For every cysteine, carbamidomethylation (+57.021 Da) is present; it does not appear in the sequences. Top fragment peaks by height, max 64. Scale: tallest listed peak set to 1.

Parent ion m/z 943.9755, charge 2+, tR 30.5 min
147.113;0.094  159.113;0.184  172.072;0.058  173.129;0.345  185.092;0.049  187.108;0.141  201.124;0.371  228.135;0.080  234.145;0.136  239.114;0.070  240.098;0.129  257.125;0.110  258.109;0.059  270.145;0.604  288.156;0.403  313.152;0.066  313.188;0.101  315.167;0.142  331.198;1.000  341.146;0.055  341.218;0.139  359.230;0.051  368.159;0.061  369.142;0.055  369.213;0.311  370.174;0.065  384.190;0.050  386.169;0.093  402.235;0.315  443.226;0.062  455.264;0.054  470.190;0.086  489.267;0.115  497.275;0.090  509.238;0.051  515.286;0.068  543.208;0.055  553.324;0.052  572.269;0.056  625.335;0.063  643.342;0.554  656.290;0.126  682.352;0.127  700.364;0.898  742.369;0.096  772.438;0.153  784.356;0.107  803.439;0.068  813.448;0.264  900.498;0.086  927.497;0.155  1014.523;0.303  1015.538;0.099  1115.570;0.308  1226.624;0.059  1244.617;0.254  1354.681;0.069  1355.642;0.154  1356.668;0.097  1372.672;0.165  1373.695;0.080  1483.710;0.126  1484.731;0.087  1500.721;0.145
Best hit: SLSVQQETSNLGPGSAPSK
Certainty: very strong, 99%
Runners-up: none in contention
Formula: C78H131N23O31; Calculated monoisotopic mass: 1885.9381 Da; Mass error: -0.9 ppm; Share of listed intensity explained: 81%; Species: Homo sapiens; Stretches of unproven order: S1-L2, P13-G14
Explained peaks:
147.11 → y1
159.11 → int SV-CO
173.13 → a2
185.09 → int PS
187.11 → int SV
201.12 → b2
228.14 → int VQ
234.15 → y2
240.10 → int QE-H2O
257.13 → int QQ
258.11 → int QE
270.15 → b3-H2O
288.16 → b3
313.15 → int PGSA
313.19 → y3-H2O
315.17 → int SVQ
331.20 → y3
368.16 → int QQE-H2O
369.21 → b4-H2O
386.17 → int QQE
402.24 → y4
443.23 → int SVQQ
489.27 → y5
497.28 → b5-H2O
515.29 → b5
625.34 → b6-H2O
643.34 → b6
682.35 → y8-H2O
700.36 → y8
813.45 → y9
927.50 → y10
1014.52 → y11
1115.57 → y12
1244.62 → b12
1355.64 → y14-NH3
1372.67 → y14
1483.71 → y15-NH3
1500.72 → y15

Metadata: Sample origin: Homo sapiens. Tandem mass spectra were obtained by HCD.